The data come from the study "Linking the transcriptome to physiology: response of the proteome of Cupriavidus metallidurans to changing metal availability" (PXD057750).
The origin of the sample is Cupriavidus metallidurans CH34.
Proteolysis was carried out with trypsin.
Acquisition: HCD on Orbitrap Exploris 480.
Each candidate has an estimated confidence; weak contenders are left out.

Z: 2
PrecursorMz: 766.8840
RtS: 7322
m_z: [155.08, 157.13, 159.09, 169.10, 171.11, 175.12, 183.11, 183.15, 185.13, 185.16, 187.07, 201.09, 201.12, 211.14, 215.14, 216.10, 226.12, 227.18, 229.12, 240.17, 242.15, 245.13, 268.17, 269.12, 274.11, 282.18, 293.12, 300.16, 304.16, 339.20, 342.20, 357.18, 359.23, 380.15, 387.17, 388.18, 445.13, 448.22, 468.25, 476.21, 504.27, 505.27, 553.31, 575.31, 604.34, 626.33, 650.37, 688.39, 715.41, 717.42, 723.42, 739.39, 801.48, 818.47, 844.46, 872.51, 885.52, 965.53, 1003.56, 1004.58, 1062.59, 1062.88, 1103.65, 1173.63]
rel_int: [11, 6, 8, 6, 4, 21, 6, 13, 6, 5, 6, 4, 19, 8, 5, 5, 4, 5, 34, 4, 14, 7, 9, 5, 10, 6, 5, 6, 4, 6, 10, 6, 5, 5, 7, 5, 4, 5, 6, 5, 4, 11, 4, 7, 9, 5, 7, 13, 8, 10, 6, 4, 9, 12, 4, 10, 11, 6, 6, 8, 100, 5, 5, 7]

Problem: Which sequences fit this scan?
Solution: LDADDMALIASLER
Match probability: 0.99

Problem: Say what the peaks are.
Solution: 175.12 [y1], 304.16 [y2], 504.27 [y4], 575.31 [y5], 688.39 [y6], 801.48 [y7], 872.51 [y8], 1003.56 [y9], 229.12 [b2], 300.16 [b3], 201.12 [a2]

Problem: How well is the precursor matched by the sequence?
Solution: Error in ppm: -1.1 (calculated m/z 766.8849).

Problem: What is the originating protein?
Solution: 2,5-diketo-D-gluconate reductase B (dkgB, Q1LCA3), residues 239 to 252.

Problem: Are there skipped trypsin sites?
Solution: Missed sites: 0.